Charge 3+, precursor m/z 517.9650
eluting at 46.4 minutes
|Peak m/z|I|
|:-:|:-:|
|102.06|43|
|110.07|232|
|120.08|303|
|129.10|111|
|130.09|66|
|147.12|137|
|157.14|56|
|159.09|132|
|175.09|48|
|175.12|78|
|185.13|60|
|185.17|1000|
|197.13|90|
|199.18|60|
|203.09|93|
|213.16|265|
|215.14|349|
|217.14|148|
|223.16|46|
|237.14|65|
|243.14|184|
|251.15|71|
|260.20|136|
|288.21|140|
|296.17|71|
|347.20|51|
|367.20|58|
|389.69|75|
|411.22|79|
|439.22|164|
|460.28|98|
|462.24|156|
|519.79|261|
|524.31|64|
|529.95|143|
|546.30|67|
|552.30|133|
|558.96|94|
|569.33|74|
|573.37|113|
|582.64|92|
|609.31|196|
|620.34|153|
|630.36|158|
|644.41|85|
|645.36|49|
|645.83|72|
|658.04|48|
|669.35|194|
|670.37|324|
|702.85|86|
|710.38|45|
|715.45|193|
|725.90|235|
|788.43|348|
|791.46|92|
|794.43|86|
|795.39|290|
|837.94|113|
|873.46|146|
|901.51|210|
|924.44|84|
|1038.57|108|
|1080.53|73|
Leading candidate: VIAMVHLGTPSGEIK
Confidence in the match: 0.99
Chemical formula: C69H118N18O20S; Mass error: +15.5 ppm; Explained intensity: 40%; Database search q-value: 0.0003; Residues whose order the peaks leave open: V1-I2, A3-M4, G8-T9, P10-E13
Annotation: imm(E) = 102.06, imm(H) = 110.07, y1-H2O = 129.10, y1-NH3 = 130.09, y1 = 147.12, a2 = 185.17, b2 = 213.16, y2 = 260.20, int. AMVH = 439.22, y10²⁺ = 519.79, y11²⁺ = 569.33, y6 = 630.36, y13²⁺ = 670.37, y8 = 788.43, y9 = 901.51, y10 = 1038.57

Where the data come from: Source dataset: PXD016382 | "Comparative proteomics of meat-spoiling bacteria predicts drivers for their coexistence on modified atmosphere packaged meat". The sample: material: bacterial cells; medium: meat simulation medium; time: exponential growth phase. The protease here was trypsin. Peptides were fragmented with HCD and the spectra were recorded on Q Exactive HF-X.